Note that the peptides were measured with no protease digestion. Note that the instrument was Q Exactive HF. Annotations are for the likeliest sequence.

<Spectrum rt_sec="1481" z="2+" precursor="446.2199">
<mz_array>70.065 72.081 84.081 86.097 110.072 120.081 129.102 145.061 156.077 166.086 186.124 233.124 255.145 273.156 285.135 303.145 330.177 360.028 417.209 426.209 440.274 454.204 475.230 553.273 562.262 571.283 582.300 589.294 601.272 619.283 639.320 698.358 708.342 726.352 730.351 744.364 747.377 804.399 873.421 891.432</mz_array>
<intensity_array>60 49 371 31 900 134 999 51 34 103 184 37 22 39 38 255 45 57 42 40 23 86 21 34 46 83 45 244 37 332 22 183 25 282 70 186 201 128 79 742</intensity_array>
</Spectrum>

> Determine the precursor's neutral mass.
M = (m/z − 1.00728) × 2 = 890.425 Da.

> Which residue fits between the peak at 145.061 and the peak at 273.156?
Between the peaks lies a gap of 128.095, matching lysine (K), for which the residue mass is 128.095.

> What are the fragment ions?
y1	166.086
y2	303.145
y4	475.230
y5	562.262
y6	619.283
y7	747.377
y8	804.399
b2	145.061
b3	273.156
b4	330.177
b5	417.209
b7	589.294
b8	726.352
y2-18	285.135
y6-18	601.272
y7-17	730.351
b3-18	255.145
b7-18	571.283
b8-18	708.342
a8	698.358
precursor	891.432
GK internal	186.124
K-17 immonium	84.081
H immonium	110.072
F immonium	120.081

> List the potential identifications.
SGKGSTAHF
Confidence in the match: near certain

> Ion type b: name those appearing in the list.
b2, b3, b4, b5, b7 and b8.